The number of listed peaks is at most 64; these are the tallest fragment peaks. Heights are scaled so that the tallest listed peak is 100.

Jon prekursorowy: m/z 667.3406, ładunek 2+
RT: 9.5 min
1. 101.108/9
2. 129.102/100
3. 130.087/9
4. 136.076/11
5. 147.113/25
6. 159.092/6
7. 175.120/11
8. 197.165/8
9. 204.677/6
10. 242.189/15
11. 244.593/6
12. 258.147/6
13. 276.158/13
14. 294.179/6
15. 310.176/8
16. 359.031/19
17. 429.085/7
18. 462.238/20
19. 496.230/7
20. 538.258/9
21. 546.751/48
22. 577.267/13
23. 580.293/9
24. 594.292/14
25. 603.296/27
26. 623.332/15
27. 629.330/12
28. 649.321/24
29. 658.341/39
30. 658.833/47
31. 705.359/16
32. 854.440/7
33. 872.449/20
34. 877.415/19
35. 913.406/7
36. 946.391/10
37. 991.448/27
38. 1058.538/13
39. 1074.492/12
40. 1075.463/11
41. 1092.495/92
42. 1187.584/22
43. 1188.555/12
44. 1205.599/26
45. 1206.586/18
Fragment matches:
- 101.108: a1
- 129.102: y1-H2O
- 130.087: y1-NH3
- 147.113: y1
- 159.092: imm W
- 242.189: b2
- 258.147: y2-H2O
- 276.158: y2
- 462.238: y3
- 496.230: y8^2
- 546.751: y9^2
- 577.267: y4
- 594.292: b10^2
- 603.296: y10^2
- 629.330: b6
- 658.341: precursor-H2O^2
- 658.833: precursor-NH3^2
- 705.359: y5
- 854.440: b8-H2O
- 872.449: b8
- 877.415: y7
- 991.448: y8
- 1058.538: b9
- 1074.492: y9-H2O
- 1075.463: y9-NH3
- 1092.495: y9
- 1187.584: b10
- 1188.555: y10-NH3
- 1205.599: y10
Top candidate: KITNGDKDWEK
Conf.: very high, 99%
Mods: none | Formula: C58H92N16O20 | Calculated monoisotopic mass: 1332.6674 Da | Bond coverage: 9 of 10 | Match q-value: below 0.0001 | Source protein: Nicotinamide mononucleotide adenylyltransferase (Celly_2735, F0RAI9) | Protein positions: 448-458 | Neutral mass: 1332.667 Da | Residues whose order the peaks leave open: G5-D6

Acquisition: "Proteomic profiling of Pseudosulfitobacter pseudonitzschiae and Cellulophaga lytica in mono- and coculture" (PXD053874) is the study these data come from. Organisms in this study: Cellulophaga lytica and Pseudosulfitobacter pseudonitzschiae. The sample: material: cells from agar colonies; medium: RMAR agar (1.2% agar). Proteolysis was carried out with trypsin. Fragmentation was carried out by HCD, with Orbitrap Exploris 480 as the instrument.